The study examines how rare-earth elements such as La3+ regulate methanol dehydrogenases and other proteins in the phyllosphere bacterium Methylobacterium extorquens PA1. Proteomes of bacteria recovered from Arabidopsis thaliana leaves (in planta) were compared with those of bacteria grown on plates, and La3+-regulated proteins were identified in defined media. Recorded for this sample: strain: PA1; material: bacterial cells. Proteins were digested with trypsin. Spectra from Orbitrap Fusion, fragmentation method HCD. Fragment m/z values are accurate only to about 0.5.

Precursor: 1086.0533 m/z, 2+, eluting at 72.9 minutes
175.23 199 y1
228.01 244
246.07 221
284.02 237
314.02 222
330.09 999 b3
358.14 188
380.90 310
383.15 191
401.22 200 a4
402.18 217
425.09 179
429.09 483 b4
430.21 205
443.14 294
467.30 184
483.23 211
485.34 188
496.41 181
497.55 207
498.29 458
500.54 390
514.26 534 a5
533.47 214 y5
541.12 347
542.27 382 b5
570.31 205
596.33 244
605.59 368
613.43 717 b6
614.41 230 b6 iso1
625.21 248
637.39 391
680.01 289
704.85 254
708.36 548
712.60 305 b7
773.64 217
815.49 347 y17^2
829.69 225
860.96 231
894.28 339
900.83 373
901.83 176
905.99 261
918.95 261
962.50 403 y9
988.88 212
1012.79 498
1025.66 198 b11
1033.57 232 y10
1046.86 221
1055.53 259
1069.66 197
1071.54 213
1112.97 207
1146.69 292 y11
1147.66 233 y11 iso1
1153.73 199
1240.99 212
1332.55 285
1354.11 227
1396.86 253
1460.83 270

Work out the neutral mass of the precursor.
2170.092 Da, where the mass equals 2 times (m/z − 1.00728).

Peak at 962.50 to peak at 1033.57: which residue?
Measured gap 71.07 versus residue mass 71.04: a match to alanine (A).

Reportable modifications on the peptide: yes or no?
No reportable modification.

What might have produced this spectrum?
* VDDVIAVQGGALASNLDTAGER (prob. 99%)

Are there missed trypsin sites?
None present.

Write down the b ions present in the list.
b3, b4, b5, b6, b7 and b11.

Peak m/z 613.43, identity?
m/z 613.43: b6, the first 6 residues (VDDVIA), charge 1+.

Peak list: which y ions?
y1, y5, y9, y10, y11 and y17.